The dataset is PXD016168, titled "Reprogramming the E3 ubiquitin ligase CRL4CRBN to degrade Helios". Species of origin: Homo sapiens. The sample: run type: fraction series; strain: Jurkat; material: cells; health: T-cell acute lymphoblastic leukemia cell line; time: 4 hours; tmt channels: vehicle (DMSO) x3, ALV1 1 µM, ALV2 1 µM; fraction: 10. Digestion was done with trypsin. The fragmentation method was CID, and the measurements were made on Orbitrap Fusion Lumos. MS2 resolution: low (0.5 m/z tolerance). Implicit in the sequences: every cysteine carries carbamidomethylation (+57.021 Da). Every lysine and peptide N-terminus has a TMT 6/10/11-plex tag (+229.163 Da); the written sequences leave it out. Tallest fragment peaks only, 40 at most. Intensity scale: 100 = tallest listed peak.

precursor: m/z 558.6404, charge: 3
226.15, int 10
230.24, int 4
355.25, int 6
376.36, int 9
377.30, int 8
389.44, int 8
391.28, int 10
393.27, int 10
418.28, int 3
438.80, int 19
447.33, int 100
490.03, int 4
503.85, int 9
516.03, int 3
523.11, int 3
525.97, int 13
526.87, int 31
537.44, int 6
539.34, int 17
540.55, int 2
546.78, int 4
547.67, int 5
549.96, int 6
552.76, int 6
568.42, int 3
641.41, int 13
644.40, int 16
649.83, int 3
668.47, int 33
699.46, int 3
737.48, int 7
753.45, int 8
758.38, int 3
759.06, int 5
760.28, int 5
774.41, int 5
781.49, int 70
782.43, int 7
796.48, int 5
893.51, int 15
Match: YPPGHPQEYK
Est. probability: 0.99
Modifications: only the fixed ones; Elemental formula: C73[13C]8H118N16[15N]2O20; Monoisotopic mass: 1672.8979 Da; Mass error: +0.9 ppm; Bonds covered: 7 of 9; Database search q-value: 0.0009; From protein: Anoctamin-6 (ANO6, Q4KMQ2); Location: 813-822; Species: Homo sapiens; Measured neutral mass: 1672.899 Da
Fragment annotation: 447.33 -> y5++, 781.49 -> b5, 668.47 -> y3, 539.34 -> y2, 644.40 -> b4, 893.51 -> y5, 641.41 -> y9++, 391.28 -> b5++, 393.27 -> b1, 376.36 -> y1, 503.85 -> b7++, 753.45 -> a5, 782.43 -> b5 13C, 796.48 -> y4, 568.42 -> b8++, 649.83 -> b9++, 516.03 -> y6++